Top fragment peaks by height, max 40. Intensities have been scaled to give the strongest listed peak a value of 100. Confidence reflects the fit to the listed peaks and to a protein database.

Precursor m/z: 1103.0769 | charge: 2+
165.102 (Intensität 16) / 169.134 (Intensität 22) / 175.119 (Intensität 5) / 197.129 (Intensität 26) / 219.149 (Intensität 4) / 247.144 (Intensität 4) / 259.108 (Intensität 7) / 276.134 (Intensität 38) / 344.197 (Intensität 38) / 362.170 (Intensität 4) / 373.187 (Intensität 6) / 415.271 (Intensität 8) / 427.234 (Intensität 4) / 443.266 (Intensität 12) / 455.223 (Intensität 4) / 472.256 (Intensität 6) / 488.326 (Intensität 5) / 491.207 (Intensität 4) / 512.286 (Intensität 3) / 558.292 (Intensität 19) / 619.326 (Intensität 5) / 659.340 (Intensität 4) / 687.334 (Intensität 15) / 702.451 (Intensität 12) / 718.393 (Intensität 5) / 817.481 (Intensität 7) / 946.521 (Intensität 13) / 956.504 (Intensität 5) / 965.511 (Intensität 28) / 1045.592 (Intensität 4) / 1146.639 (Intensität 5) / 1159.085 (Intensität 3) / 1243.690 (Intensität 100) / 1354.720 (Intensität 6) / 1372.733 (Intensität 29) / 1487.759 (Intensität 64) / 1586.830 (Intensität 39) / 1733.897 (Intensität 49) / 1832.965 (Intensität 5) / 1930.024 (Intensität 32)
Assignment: FQPVFVDEPTVEDTISILR
Posterior probability: 0.99
Elemental formula: C101H157N23O32
Mass error: +1.2 ppm
Explained intensity: 92%
Bond coverage: 13 of 18
Observed mass: 2204.139 Da
Order not fixed by the main ion series: F1-Q2, T14-L18
Matched peaks:
169.134	int. PV-CO
175.119	y_1+
197.129	int. PV
219.149	int. VF-CO
247.144	int. VF
259.108	b_2-NH3+
276.134	b_2+
344.197	int. PVF
362.170	int. FVD
373.187	b_3+
443.266	int. PVFV
472.256	b_4+
558.292	int. PVFVD
619.326	b_5+
687.334	int. PVFVDE
702.451	y_6+
718.393	b_6+
817.481	y_7+
946.521	y_8+
956.504	y_17-H2O++
965.511	y_17++
1045.592	y_9+
1146.639	y_10+
1243.690	y_11+
1354.720	y_12-H2O+
1372.733	y_12+
1487.759	y_13+
1586.830	y_14+
1733.897	y_15+
1832.965	y_16+
1930.024	y_17+

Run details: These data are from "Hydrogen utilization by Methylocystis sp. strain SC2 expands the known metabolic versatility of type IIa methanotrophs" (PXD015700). Sample organism: Methylocystis hydrogenophila. The digestion used trypsin. The mass spectrometer used for acquisition was Q Exactive.